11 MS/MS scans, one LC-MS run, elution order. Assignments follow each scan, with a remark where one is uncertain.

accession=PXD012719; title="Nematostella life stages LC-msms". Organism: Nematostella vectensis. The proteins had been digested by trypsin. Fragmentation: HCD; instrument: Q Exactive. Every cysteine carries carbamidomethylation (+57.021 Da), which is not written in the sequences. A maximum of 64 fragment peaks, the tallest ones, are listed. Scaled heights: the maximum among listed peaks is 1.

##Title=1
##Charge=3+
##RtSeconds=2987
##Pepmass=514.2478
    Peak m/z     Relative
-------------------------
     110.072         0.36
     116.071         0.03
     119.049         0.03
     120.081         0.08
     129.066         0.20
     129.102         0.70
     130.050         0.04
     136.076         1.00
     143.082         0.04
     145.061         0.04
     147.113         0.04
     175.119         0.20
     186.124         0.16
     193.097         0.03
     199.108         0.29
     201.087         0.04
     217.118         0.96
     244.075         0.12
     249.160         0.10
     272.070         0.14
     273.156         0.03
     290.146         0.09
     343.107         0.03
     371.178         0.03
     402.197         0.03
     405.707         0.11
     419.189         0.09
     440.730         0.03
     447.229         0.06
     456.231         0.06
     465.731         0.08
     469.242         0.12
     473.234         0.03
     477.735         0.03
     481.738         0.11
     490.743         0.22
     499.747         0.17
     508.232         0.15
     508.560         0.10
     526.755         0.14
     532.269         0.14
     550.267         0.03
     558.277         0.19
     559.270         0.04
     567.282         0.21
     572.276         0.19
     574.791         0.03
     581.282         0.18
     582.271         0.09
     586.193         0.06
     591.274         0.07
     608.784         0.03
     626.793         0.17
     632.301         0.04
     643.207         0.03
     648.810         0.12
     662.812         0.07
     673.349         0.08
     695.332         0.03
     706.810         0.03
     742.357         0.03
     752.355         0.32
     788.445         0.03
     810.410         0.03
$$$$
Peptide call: SGKETVAHTSYYPT
Confidence in the match: 99%
Explained intensity: 47% | Bonds covered: 9 of 13 | Protein match: Tight junction protein ZO-1 (NEMVEDRAFT_v1g242549, A7S398) | Protein positions: 665-678 | Protein's organism: Nematostella vectensis | Peptide ends: one end was not made by the enzyme
Ions assigned: imm(H) = 110.07, imm(Y) = 136.08, b2 = 145.06, internal-GK = 186.12, y2-H2O = 199.11, y2 = 217.12, b3 = 273.16, b4 = 402.20, b8++ = 405.71, b9-H2O++ = 447.23, b9++ = 456.23, b10-H2O++ = 490.74, b10++ = 499.75, b11-H2O++ = 572.28, b11++ = 581.28, b12++ = 662.81, b7 = 673.35, b8 = 810.41

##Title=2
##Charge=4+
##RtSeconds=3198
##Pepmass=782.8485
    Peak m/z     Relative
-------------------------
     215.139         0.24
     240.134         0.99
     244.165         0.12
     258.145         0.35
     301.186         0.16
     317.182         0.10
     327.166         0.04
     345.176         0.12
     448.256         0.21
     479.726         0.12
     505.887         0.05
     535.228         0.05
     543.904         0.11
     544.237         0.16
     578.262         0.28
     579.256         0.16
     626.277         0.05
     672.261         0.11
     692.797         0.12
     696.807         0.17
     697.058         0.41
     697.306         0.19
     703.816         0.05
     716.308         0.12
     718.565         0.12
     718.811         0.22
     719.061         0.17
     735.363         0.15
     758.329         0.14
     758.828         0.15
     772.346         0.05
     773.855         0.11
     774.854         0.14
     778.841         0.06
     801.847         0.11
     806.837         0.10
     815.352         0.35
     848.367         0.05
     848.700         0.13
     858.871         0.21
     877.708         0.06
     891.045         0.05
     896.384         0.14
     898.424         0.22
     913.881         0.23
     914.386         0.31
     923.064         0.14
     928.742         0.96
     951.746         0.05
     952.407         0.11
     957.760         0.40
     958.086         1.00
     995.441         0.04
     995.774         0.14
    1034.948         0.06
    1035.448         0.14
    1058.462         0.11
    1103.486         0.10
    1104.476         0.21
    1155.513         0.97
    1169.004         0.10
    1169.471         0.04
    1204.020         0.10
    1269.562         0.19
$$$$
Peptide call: [Carbamyl]-TLSPGSHAEHGGKPYCHNPCYSAEFGPK
Confidence in the match: 75%
Ions assigned: b2-H2O = 240.13, y2 = 244.17, b2 = 258.15, y3 = 301.19, a3 = 317.18, b3-H2O = 327.17, b3 = 345.18, y4 = 448.26, y10++ = 578.26, y11-H2O++ = 626.28, y25++++ = 696.81, y25++++ isotope = 697.06, y25++++ 2nd isotope = 697.31, y12++ = 703.82, y26++++ = 718.57, y26++++ isotope = 718.81, y26++++ 2nd isotope = 719.06, y7 = 735.36, y22+++ = 848.37, y22+++ isotope = 848.70, y24+++ = 896.38, y8 = 898.42, y15++ = 913.88, y15++ isotope = 914.39, y25+++ = 928.74, y26+++ = 957.76, y26+++ isotope = 958.09, y27+++ = 995.44, y27+++ isotope = 995.77, y18++ = 1034.95, y9 = 1058.46, y19++ = 1103.49, y10 = 1155.51, y11 = 1269.56

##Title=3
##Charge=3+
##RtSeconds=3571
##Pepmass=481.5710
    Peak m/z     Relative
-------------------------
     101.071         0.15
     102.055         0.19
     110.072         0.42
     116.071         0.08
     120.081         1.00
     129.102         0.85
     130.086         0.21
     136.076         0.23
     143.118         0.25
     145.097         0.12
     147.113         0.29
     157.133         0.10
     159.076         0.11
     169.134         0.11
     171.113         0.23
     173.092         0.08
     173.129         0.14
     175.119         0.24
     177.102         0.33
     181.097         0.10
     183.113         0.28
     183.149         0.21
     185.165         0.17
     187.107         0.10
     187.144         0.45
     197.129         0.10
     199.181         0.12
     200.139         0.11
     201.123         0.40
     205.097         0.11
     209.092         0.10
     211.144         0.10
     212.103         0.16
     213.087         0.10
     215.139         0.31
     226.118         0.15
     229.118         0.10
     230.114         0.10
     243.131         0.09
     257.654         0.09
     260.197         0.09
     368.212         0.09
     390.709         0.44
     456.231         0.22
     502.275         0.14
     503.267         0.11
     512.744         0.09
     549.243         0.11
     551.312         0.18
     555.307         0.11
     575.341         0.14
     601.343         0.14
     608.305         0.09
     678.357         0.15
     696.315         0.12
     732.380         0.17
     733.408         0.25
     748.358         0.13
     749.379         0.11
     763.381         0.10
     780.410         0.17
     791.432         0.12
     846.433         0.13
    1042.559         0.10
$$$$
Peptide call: GFTLEDPQVHSGR
Confidence in the match: 80%
Ions assigned: imm(Q) = 101.07, imm(E) = 102.06, imm(H) = 110.07, imm(F) = 120.08, y1 = 175.12, a2 = 177.10, b2 = 205.10, y7++ = 390.71, y4 = 456.23, y9++ = 512.74, y7-NH3 = 763.38, y7 = 780.41

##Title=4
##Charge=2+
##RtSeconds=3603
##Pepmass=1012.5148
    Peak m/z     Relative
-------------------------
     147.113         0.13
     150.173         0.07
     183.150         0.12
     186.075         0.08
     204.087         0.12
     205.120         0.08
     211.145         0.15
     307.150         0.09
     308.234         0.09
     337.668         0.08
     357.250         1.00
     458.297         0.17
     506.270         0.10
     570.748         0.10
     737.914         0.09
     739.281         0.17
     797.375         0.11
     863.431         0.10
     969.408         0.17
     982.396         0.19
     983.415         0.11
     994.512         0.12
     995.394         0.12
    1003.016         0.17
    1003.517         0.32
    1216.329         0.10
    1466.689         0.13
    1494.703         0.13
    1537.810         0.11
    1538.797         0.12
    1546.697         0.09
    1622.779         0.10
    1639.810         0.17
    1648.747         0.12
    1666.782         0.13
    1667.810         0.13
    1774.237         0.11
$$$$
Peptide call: SCYRGDKDSIAQIATPIK selected as M+1
Confidence in the match: 90%
Explained intensity: 49% | Bonds covered: 6 of 17 | Protein match: Spermatogenesis-associated protein 20-like TRX domain-containing protein (NEMVEDRAFT_v1g171824, A7SLB5) | Protein positions: 505-522 | Protein's organism: Nematostella vectensis
Ions assigned: y1 = 147.11, internal-PI-CO = 183.15, internal-PI = 211.15, y3 = 357.25, y4 = 458.30, b6 = 739.28, b8 = 982.40, parent-H2O++ = 1003.02, parent-H2O++ isotope = 1003.52, b13 = 1494.70, b15 = 1666.78

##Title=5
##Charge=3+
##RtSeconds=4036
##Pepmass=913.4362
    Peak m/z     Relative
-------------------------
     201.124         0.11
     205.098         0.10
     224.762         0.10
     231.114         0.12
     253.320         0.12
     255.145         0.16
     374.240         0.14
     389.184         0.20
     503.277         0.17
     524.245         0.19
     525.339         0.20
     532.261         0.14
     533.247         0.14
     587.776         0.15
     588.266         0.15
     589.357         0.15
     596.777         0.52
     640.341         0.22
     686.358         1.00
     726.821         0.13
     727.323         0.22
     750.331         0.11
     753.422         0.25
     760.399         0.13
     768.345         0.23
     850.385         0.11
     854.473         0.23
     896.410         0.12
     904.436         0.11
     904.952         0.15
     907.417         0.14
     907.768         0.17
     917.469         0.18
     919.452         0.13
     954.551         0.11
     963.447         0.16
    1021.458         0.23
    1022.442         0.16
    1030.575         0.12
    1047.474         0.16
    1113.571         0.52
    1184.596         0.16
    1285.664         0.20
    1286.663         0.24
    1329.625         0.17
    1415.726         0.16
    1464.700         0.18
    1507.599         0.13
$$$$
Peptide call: TMGNHHTALTQMETACVTIHENLK selected as M+1
Confidence in the match: 90%
Explained intensity: 44% | Bonds covered: 9 of 23 | Protein match: GOLD domain-containing protein (NEMVEDRAFT_v1g165644, A7S2I7) | Protein positions: 126-149 | Protein's organism: Nematostella vectensis
Ions assigned: internal-VT = 201.12, a2 = 205.10, y3 = 374.24, y4 = 503.28, b11-H2O++ = 587.78, b11-NH3++ = 588.27, b11++ = 596.78, y5 = 640.34, b13++ = 726.82, b13++ isotope = 727.32, y6 = 753.42, b14-H2O++ = 768.35, y7 = 854.47, parent-NH3+++ = 907.42, b9 = 963.45, b10-NH3 = 1047.47, y9 = 1113.57, y11 = 1285.66, y11 isotope = 1286.66

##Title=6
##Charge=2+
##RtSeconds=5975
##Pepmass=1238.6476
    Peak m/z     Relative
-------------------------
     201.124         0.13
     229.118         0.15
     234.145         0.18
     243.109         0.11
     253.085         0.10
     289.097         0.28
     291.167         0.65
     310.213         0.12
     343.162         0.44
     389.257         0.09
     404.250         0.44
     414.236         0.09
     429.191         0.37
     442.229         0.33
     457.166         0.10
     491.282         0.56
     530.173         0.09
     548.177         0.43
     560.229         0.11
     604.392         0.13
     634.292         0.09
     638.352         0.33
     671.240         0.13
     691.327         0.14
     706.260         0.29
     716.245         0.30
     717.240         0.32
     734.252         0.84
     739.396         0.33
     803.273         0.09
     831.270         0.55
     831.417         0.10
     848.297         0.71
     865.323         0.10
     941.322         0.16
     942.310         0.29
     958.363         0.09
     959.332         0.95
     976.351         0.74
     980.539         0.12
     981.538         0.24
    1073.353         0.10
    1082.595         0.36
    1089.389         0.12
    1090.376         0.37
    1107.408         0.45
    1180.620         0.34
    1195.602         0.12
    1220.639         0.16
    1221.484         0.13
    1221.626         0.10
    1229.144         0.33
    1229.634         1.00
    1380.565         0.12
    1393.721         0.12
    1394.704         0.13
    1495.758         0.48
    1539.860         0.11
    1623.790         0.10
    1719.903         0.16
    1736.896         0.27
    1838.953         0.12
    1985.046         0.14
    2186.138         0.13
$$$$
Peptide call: DLNVQSVAVRPSNDQLTFSLGSK selected as M+1
Confidence in the match: 99%
Explained intensity: 41% | Bonds covered: 14 of 22 | Protein match: Leukotriene A(4) hydrolase (NEMVEDRAFT_v1g247046, A7SS27) | Protein positions: 55-77 | Protein's organism: Nematostella vectensis
Ions assigned: a2 = 201.12, b2 = 229.12, y2 = 234.15, y3 = 291.17, b3 = 343.16, y4 = 404.25, a4 = 414.24, b4 = 442.23, y5 = 491.28, y6 = 638.35, y7 = 739.40, y9 = 980.54, y9 isotope = 981.54, b10 = 1082.60, y22++ = 1180.62, parent-H2O++ = 1229.14, parent-NH3++ = 1229.63, b14 = 1495.76, b15 = 1623.79, y16 = 1719.90, b16 = 1736.90

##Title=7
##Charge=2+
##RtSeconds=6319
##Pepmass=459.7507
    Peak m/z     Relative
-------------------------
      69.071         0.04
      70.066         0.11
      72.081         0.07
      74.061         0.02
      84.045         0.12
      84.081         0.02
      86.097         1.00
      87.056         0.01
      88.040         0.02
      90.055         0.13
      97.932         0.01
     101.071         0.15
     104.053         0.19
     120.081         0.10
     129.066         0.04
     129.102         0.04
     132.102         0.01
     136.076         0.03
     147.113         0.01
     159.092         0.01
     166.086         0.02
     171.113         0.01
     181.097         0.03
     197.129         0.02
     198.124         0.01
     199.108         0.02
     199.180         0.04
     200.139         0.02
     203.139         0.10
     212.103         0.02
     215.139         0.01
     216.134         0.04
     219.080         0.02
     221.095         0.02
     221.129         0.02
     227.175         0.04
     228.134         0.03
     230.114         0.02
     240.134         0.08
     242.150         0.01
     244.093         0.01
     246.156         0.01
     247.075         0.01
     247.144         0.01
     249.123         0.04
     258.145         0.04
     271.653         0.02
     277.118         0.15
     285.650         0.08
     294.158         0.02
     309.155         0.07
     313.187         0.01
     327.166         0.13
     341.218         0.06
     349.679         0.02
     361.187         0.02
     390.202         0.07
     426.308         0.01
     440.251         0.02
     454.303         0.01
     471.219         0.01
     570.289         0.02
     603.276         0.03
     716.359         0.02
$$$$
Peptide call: FEIPTQIA
Confidence in the match: 90%
Explained intensity: 66% | Bonds covered: 4 of 7 | Peptide ends: one end was not made by the enzyme
Ions assigned: imm(P) = 70.07, imm(T) = 74.06, imm(E-H2O) = 84.05, imm(L/I) = 86.10, y1 = 90.06, imm(Q) = 101.07, imm(F) = 120.08, internal-PT-CO = 171.11, internal-PT-H2O = 181.10, internal-PT = 199.11, y2 = 203.14, internal-TQ-H2O = 212.10, internal-TQ = 230.11, internal-QI = 242.15, a2 = 249.12, b2 = 277.12, internal-PTQ-H2O = 309.16, y3-H2O = 313.19, internal-PTQ = 327.17, b3 = 390.20, internal-IPTQ = 440.25, b5-H2O = 570.29, b6 = 716.36

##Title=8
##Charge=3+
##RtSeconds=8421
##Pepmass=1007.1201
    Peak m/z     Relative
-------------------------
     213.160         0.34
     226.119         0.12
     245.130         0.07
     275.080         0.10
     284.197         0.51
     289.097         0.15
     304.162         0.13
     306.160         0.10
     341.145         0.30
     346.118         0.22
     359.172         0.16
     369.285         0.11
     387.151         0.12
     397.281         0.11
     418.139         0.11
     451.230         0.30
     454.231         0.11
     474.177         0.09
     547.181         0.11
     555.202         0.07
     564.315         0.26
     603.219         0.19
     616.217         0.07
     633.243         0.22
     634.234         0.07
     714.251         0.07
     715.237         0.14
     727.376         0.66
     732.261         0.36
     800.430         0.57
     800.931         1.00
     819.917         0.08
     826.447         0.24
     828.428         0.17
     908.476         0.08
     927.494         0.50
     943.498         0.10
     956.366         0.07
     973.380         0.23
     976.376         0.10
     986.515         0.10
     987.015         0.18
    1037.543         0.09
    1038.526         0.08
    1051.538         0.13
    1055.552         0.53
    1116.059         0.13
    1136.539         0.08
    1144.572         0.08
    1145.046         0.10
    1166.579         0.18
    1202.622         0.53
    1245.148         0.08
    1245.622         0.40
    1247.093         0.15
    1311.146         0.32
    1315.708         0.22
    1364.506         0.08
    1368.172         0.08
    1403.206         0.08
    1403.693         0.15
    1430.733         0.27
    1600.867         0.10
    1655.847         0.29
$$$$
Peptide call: NACQEEPFNCNPQDLFQTVYLFER
Confidence in the match: 99%
Explained intensity: 55% | Bonds covered: 16 of 23 | Protein match: Uncharacterized protein (NEMVEDRAFT_v1g200105, A7RPE6) | Protein positions: 1190-1213 | Protein's organism: Nematostella vectensis | Peptide ends: one end was not made by the enzyme
Ions assigned: y3++ = 226.12, internal-PF = 245.13, internal-NC = 275.08, internal-CQ = 289.10, y2 = 304.16, internal-PQD = 341.15, b3 = 346.12, internal-PFN = 359.17, internal-QEE = 387.15, internal-CQE = 418.14, y3 = 451.23, internal-PQDL = 454.23, b4 = 474.18, internal-CQEE = 547.18, y4 = 564.32, b5 = 603.22, internal-PFNCN = 633.24, b6-H2O = 714.25, b6-NH3 = 715.24, y5 = 727.38, b6 = 732.26, y13-NH3++ = 819.92, y6 = 826.45, y13++ = 828.43, y7 = 927.49, b8 = 976.38, y8-H2O = 1037.54, y8-NH3 = 1038.53, y8 = 1055.55, y9 = 1202.62, y10 = 1315.71, b11 = 1364.51, y11 = 1430.73, y13 = 1655.85

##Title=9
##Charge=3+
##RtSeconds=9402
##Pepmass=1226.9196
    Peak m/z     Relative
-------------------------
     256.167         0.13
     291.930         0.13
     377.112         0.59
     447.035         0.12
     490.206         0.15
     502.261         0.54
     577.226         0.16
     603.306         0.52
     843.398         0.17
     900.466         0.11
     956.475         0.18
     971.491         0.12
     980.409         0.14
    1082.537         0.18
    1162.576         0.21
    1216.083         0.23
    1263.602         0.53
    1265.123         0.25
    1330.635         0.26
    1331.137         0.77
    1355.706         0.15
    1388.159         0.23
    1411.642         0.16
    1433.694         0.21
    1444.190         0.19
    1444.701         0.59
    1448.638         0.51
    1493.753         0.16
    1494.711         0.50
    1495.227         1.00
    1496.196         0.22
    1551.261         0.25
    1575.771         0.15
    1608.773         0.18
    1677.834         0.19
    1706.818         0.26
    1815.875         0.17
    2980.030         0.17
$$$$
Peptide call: TVCTDITNLMVNMLAADHMLAVTDETTITPETR selected as M+1
Confidence in the match: 90%
Explained intensity: 53% | Bonds covered: 10 of 32 | Protein match: E3 UFM1-protein ligase 1 homolog (v1g184952, A7S2N8) | Protein positions: 572-604 | Protein's organism: Nematostella vectensis
Ions assigned: internal-CTD = 377.11, y4 = 502.26, b5 = 577.23, y5 = 603.31, y8-H2O = 900.47, y11 = 1263.60, y23++ = 1265.12, y24++ = 1330.64, y24++ isotope = 1331.14, y13 = 1433.69, y26++ = 1444.19, y26++ isotope = 1444.70, y27++ = 1494.71, y28++ = 1551.26, y29++ = 1608.77

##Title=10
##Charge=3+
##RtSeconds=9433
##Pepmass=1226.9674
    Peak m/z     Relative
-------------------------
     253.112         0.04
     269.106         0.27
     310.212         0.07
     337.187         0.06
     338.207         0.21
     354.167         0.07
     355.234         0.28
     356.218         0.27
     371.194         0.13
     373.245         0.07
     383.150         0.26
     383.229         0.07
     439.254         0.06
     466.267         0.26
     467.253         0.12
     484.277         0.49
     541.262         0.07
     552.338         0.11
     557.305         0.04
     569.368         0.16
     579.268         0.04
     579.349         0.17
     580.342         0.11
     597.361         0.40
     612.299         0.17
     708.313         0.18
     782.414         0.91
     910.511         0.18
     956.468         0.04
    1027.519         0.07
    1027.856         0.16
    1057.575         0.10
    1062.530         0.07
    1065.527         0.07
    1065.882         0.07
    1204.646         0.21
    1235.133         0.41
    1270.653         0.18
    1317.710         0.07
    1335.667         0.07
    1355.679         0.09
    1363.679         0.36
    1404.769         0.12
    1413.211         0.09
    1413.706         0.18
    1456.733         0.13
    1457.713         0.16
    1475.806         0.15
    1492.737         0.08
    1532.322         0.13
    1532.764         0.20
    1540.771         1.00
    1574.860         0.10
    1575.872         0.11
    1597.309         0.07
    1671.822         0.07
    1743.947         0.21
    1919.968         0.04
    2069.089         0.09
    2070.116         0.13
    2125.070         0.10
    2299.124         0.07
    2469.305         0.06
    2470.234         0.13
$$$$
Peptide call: ELLQLPASVGEAPTFGFTEDVASIFFKPQGPLDR selected as M+2
Confidence in the match: 99%
Explained intensity: 66% | Bonds covered: 19 of 33 | Protein match: ZZ-type domain-containing protein (NEMVEDRAFT_v1g85254, A7RKW6) | Protein positions: 149-182 | Protein's organism: Nematostella vectensis
Ions assigned: b3-H2O = 338.21, internal-LLQ = 355.23, b3 = 356.22, b4-H2O = 466.27, b4-NH3 = 467.25, b4 = 484.28, internal-PASVGE = 541.26, y5 = 557.31, a5 = 569.37, b5-H2O = 579.35, b5-NH3 = 580.34, b5 = 597.36, y7 = 782.41, y8 = 910.51, y9 = 1057.58, y19++ = 1062.53, y10 = 1204.65, y22++ = 1235.13, y23++ = 1270.65, y11 = 1317.71, y25++ = 1363.68, y12 = 1404.77, y26++ = 1413.21, y26++ isotope = 1413.71, y27++ = 1456.73, y13 = 1475.81, y29++ = 1540.77, y14 = 1574.86, y14 isotope = 1575.87, y30++ = 1597.31, y17 = 1919.97

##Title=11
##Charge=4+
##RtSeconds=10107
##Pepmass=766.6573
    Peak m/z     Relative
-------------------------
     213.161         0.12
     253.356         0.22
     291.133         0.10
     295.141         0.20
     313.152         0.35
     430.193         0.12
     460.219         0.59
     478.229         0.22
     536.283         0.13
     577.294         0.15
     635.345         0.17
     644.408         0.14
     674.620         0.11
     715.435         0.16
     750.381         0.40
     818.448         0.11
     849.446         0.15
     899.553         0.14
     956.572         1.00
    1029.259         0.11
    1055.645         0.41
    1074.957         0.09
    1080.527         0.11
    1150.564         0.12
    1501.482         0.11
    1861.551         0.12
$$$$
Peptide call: LANELNIAQVLAELKEYATEVDVDFVR selected as M+1
Confidence in the match: 55%
Ions assigned: y4 = 536.28, y5 = 635.35, y6 = 750.38, y7 = 849.45, y10 = 1150.56